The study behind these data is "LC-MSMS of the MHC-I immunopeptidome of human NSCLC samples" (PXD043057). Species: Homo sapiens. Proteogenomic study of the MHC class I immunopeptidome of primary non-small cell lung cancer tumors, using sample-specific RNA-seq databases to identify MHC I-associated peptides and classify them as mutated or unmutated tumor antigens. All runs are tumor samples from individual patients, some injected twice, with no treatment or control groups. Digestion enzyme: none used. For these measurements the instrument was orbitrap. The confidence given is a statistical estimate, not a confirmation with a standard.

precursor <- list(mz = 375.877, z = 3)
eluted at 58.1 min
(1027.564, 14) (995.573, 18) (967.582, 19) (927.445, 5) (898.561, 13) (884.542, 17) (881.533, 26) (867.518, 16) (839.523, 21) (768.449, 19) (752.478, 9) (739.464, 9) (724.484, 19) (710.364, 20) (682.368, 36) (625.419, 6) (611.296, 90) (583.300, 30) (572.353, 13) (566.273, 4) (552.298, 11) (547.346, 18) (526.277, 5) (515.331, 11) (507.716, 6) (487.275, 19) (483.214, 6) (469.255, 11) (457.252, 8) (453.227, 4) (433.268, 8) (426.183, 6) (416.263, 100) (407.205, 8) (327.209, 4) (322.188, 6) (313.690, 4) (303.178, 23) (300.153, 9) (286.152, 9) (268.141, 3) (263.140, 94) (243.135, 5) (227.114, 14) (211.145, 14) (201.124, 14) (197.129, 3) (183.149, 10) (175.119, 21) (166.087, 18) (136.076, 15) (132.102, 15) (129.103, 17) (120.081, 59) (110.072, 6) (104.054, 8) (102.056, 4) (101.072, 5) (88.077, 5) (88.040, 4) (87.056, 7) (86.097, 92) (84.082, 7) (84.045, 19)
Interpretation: SRYFGVLQR - near certain
PTMs: none; Calculated mass: 1124.6091 Da; Bond coverage: 6 of 8; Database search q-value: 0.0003; Protein: Nurim (NRM, Q8IXM6); Protein's organism: Homo sapiens; Neutral mass: 1124.609 Da; Residues the ladder does not order: S1-Y3
Peaks accounted for: imm Q-NH3 = 84.045 | imm L/I = 86.097 | imm Q = 101.072 | imm F = 120.081 | imm Y = 136.076 | y1 = 175.119 | b2-NH3 = 227.114 | y2-NH3 = 286.152 | y2 = 303.178 | b3 = 407.205 | y3 = 416.263 | y4 = 515.331 | y5 = 572.353 | a5 = 583.300 | b5 = 611.296 | a6 = 682.368 | b6 = 710.364